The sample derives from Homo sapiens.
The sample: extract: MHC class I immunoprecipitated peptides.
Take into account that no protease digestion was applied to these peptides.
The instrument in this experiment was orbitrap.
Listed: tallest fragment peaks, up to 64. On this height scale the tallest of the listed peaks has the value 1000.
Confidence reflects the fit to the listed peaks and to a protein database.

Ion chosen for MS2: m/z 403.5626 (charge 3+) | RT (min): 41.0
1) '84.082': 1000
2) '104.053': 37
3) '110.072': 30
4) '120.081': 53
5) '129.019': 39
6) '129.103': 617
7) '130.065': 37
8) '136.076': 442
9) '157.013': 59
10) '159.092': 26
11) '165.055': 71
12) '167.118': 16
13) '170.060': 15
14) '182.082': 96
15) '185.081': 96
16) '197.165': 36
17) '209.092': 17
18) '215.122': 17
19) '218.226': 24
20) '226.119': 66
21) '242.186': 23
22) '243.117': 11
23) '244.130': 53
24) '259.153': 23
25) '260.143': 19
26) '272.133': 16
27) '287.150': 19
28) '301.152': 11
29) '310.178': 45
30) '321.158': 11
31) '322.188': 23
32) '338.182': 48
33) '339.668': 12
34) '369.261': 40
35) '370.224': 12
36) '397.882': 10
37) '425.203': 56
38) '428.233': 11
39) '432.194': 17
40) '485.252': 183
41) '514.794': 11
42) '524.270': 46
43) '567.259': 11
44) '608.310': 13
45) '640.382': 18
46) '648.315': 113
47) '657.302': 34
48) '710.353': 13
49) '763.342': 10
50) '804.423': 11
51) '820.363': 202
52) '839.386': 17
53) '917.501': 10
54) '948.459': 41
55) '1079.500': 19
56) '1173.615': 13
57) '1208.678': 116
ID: KIKEWVDKY (prob. 99%)
Molecular formula: C58H89N13O15
Backbone bonds with an ion: 7 of 8
Order not shown by the fragments: K1-I2
Peak labels: 84.082 -> Imm-K-NH3 | 136.076 -> Imm-Y | 182.082 -> y(1) | 425.203 -> y(3) | 524.270 -> y(4) | 310.178 -> y(2) | 159.092 -> Imm-W | 242.186 -> b(2) | 839.386 -> y(6) | 710.353 -> y(5) | 397.882 -> precursor-NH3+++